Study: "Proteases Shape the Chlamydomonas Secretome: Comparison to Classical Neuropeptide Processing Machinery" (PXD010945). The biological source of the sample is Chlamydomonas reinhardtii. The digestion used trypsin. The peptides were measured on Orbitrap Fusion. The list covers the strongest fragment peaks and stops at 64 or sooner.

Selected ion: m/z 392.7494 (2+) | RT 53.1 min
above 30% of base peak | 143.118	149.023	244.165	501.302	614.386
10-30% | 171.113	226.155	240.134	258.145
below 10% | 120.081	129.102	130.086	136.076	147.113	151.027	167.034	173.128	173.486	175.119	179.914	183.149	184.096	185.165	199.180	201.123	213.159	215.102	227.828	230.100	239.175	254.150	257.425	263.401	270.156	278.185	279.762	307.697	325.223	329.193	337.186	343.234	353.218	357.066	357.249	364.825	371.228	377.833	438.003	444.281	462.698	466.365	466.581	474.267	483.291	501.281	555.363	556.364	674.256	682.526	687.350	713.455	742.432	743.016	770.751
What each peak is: 147.113 [y1 +K], 244.165 [y2 +P], 357.249 [y3 +L], 444.281 [y4 +S], 501.302 [y5 +G], 614.386 [y6 +I], 307.697 [y6(2+)], 713.455 [y7 +V], 171.113 [b2 +AV], 129.102 [y1-H2O], 130.086 [y1-NH3], 226.155 [y2-H2O], 483.291 [y5-H2O], 143.118 [a2], 173.128 [internal SL-CO], 185.165 [internal VI-CO], 201.123 [internal SL], 213.159 [internal VI], 240.134 [internal IGS-H2O], 258.145 [internal IGS], 371.228 [internal IGSL]
Top hit: AVIGSLPK, probability 0.99
Modified residues: none | Molecular formula: C36H65N9O10 | Precursor mass error: -1.5 ppm | Bond coverage: 7 of 7 | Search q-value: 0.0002 | Protein match: ATP-grasp domain-containing protein (CHLRE_13g582800v5, A0A2K3D0I5) | Protein's organism: Chlamydomonas reinhardtii | Residues the ladder does not order: none